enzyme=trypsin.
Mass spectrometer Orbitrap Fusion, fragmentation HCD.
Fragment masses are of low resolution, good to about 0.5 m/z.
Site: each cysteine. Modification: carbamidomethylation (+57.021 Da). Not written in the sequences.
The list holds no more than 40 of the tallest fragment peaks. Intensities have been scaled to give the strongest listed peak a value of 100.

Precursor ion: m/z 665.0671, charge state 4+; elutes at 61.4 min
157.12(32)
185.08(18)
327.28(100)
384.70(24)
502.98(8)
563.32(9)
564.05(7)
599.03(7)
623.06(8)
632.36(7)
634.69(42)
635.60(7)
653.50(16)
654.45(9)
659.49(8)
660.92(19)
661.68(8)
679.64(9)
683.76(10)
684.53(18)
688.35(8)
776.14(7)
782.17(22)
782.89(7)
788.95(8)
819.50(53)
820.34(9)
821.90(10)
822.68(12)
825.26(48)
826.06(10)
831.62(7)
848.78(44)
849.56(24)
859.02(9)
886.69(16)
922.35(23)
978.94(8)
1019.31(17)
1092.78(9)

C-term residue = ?
Arginine, written R.

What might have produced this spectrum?
- LAECFGHAEFEVAAIEDDPQRPR	confident

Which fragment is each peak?
y5 (653.50); y5²⁺ (327.28); y6²⁺ (384.70); y9²⁺ (563.32); y10²⁺ (599.03); y11²⁺ (634.69); y12²⁺ (683.76); y14²⁺ (821.90); y15²⁺ (886.69); y16²⁺ (922.35); y18²⁺ (1019.31); y19²⁺ (1092.78); y20³⁺ (782.17); y21³⁺ (825.26); y22³⁺ (848.78); b2 (185.08); a2 or y1-H2O (157.12); y5 M+1 (654.45)

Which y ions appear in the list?
y5, y6, y9, y10, y11, y12, y14, y15, y16, y18, y19, y20, y21 and y22.

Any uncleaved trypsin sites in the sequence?
Zero missed sites.